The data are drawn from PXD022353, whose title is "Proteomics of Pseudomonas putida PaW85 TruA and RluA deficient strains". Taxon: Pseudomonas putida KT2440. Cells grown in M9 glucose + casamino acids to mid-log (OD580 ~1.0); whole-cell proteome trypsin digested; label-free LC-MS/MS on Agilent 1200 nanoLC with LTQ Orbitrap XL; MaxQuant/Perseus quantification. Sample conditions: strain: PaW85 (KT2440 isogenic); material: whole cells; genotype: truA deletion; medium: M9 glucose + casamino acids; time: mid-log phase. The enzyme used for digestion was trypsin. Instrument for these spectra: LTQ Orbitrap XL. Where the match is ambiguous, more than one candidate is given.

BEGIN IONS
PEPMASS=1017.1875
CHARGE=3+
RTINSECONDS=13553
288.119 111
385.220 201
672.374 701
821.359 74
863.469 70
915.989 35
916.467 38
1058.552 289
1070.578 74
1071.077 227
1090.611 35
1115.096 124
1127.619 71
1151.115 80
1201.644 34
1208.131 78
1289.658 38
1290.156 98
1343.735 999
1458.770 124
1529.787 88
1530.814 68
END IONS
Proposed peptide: IATGEYDALGDISTLADPGVVQHLIDTHK, 90%
Chemical formula: C134H213N35O46 | Calculated monoisotopic mass: 3048.5404 Da | Matched intensity: 84% | Backbone bonds with an ion: 11 of 28 | Protein match: Acetyl-coenzyme A synthetase 1 (acsA1, Q88EH6) | Organism: Pseudomonas putida
Ion assignments: 385.22 = y(3), 863.47 = y(7), 1090.61 = y(9), 1343.74 = y(12), 672.37 = y(12) 2+, 1458.77 = y(13), 1529.79 = y(14), 915.99 = y(17) 2+, 1058.55 = y(20) 2+, 1115.10 = y(21) 2+, 1208.13 = y(23) 2+, 1289.66 = y(24) 2+, 821.36 = b(8), 288.12 = internal-TGE, 1290.16 = y(24) 2+ M+1